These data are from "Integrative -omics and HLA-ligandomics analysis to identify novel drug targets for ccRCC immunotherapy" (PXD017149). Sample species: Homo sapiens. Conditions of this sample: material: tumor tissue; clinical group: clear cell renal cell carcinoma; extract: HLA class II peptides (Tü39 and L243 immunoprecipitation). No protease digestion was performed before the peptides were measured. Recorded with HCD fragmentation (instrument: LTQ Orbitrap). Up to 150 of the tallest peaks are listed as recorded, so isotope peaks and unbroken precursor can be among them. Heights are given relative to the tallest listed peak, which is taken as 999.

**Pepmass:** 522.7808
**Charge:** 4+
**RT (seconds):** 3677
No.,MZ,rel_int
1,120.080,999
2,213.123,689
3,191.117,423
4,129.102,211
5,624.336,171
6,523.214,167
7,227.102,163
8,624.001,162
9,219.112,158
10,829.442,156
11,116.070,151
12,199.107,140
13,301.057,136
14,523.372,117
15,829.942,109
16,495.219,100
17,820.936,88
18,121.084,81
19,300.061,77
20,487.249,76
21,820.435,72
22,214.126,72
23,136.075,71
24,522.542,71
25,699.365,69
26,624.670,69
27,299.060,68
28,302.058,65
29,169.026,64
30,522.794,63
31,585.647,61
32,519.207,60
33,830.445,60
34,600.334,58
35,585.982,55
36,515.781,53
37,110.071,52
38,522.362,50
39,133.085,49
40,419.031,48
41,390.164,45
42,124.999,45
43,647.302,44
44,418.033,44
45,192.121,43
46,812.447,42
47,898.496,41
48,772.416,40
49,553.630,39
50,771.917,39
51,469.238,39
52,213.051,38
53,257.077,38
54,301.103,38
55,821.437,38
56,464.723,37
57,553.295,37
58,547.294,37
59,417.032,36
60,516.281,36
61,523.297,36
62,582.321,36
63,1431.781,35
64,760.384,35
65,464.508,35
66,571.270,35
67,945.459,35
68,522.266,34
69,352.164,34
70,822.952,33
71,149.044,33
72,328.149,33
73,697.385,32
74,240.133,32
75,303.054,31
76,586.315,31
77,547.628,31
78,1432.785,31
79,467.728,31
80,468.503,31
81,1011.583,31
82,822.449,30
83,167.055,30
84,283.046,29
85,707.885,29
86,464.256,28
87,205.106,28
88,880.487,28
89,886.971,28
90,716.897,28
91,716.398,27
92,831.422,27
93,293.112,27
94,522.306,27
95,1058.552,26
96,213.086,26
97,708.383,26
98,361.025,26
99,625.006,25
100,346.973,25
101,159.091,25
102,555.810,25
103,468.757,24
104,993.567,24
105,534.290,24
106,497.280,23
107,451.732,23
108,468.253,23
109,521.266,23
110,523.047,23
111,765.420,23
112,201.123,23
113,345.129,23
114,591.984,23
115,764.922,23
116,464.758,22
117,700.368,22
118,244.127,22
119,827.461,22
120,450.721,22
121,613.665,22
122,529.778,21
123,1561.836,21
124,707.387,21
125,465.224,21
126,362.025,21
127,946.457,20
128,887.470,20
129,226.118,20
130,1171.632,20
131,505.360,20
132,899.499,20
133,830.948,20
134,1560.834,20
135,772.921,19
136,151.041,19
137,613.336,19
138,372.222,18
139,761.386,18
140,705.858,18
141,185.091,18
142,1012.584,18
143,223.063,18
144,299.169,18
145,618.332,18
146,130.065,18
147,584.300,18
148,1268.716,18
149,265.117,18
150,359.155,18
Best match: FAPEYEKIANILKDKDPP
Confidence in the match: secure, 99%
Other possibilities: none found
Modified residues: none
Elemental formula: C97H150N22O29
Calculated mass: 2087.0939 Da
Matched intensity: 49%
Backbone bonds with an ion: 9 of 17
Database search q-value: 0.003
Neutral mass: 2087.094 Da
What each peak is:
116.070  y1
120.080  Imm-F
121.084  Imm-F M+1
136.075  Imm-Y
185.091  int(DP-CO)
191.117  a2
192.121  a2 M+1
199.107  int(PE-CO)
213.086  int(DP)
213.123  y2
214.126  y2 M+1
219.112  b2
227.102  int(PE)
244.127  int(KD)
265.117  int(EY-CO)
293.112  int(EY)
299.169  int(IAN)
328.149  y3
359.155  int(DKD)
372.222  int(KDK)
390.164  int(PEY)
468.253  y16⁴⁺
468.503  y16⁴⁺ M+1
468.757  y16⁴⁺ M+2
487.249  int(KDKD)
519.207  int(PEYE)
534.290  int(YEKI)
547.294  y10-NH3²⁺
555.810  y10²⁺
571.270  y5
624.001  y16³⁺
624.336  y16³⁺ M+1
624.670  y16³⁺ M+2
625.006  y16³⁺ M+3
647.302  int(PEYEK)
699.365  y6
700.368  y6 M+1
760.384  int(PEYEKI)
761.386  int(PEYEKI) M+1
812.447  y7
886.971  y15²⁺
887.470  y15²⁺ M+1